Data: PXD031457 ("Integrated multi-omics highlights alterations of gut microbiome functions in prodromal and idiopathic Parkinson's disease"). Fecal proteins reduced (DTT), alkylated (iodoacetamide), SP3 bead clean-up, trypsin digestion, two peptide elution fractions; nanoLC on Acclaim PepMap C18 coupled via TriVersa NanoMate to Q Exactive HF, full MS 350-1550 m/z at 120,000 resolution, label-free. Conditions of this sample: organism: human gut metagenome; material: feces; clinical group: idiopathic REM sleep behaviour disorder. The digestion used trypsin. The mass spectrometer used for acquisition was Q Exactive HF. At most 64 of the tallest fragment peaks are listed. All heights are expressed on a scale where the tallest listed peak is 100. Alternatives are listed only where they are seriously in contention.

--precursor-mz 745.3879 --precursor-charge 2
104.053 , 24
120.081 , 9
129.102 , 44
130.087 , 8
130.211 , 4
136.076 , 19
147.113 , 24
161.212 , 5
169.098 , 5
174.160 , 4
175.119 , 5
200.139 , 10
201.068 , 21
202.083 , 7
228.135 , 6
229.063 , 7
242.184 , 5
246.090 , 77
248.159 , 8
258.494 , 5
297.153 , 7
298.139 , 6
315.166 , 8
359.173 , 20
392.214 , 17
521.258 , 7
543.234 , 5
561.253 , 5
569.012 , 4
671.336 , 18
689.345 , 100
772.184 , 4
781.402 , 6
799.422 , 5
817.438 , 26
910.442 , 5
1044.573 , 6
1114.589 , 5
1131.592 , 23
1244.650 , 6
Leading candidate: MNLSNLKPAEGSTK (99%)
Modified residues: none
Calculated monoisotopic mass: 1488.7606 Da
Error: +0.4 ppm
Share of listed intensity explained: 82%
Bond coverage: 9 of 13
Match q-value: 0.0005
Observed mass: 1488.761 Da
Order not fixed by the main ion series: M1-N2, N5-L6, P8-A9, G11-S12
Explained peaks:
104.053 → Imm-M
129.102 → y1-H2O
130.087 → y1-NH3
147.113 → y1
169.098 → int PA
200.139 → int NL-CO
202.083 → int SN
228.135 → int NL
229.063 → b2-NH3
242.184 → int LK
246.090 → b2
248.159 → y2
297.153 → int NLS-H2O
298.139 → int PAE
315.166 → int NLS
359.173 → b3
392.214 → y4
521.258 → y5
671.336 → y7-H2O
689.345 → y7
799.422 → y8-H2O
817.438 → y8
1044.573 → y10
1114.589 → y11-NH3
1131.592 → y11